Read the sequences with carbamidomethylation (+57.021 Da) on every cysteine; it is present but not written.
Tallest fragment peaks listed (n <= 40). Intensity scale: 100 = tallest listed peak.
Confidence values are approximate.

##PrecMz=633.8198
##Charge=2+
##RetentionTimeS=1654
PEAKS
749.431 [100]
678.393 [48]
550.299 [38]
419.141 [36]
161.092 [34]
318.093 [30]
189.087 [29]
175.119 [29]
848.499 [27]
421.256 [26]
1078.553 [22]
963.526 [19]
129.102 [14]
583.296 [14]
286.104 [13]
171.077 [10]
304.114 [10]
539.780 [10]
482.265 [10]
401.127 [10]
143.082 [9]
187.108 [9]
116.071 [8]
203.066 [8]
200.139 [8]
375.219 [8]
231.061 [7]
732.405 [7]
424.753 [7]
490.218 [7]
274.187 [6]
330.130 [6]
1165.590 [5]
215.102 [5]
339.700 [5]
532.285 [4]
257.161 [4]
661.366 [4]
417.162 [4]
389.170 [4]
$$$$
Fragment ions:
* 175.12 = y1
* 274.19 = y2
* 421.26 = y3
* 550.30 = y4
* 678.39 = y5
* 339.70 = y5^2
* 749.43 = y6
* 375.22 = y6^2
* 848.50 = y7
* 424.75 = y7^2
* 963.53 = y8
* 482.27 = y8^2
* 1078.55 = y9
* 539.78 = y9^2
* 1165.59 = y10
* 583.30 = y10^2
* 189.09 = b2
* 304.11 = b3
* 419.14 = b4
* 257.16 = y2-NH3
* 532.29 = y4-H2O
* 661.37 = y5-NH3
* 732.41 = y6-NH3
* 171.08 = b2-H2O
* 286.10 = b3-H2O
* 401.13 = b4-H2O
* 161.09 = a2
* 187.11 = DV-CO internal
* 200.14 = AK internal
* 203.07 = SD internal
* 215.10 = DV internal
* 231.06 = DD internal
* 318.09 = SDD internal
* 330.13 = DDV internal
* 417.16 = SDDV internal
Rank 1: TSDDVAKEFVR (confidence 99%)
PTMs: none
Molecular formula: C54H87N15O20
Theoretical neutral mass: 1265.6252 Da
Intensity explained: 94%
Order not shown by the fragments: none

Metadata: Experimental condition: run type: standard. Ions fragmented via HCD. The peptides are synthetic standards.